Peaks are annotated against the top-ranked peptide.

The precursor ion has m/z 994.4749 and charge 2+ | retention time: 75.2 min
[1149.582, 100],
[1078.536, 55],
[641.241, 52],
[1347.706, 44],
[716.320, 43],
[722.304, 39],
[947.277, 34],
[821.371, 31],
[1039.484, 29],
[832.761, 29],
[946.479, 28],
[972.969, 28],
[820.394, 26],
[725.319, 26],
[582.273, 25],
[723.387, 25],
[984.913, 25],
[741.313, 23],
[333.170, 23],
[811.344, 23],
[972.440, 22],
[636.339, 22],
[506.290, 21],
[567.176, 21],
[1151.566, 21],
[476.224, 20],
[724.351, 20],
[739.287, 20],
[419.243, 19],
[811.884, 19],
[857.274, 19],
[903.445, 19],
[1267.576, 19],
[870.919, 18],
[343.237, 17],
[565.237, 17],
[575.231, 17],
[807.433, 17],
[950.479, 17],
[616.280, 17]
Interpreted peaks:
343.237 y3
506.290 y4
641.241 b5
722.304 b6-H2O
821.371 b7-H2O
950.479 y8
1078.536 y10
1149.582 y11
1347.706 y13
Proposed sequence: TFTC[Carbamidomethyl]MVVAGADISEYPVK (prob. 90%)
Elemental formula: C88H138N20O28S2; Error: -3.9 ppm; Backbone bonds with an ion: 6 of 17; Residues the ladder does not order: T1-M5, G9-A10, D11-E14, P16-K18

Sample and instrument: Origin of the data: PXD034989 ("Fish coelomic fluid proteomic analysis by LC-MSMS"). Proteolytic enzyme: trypsin. MS/MS acquired on timsTOF Pro.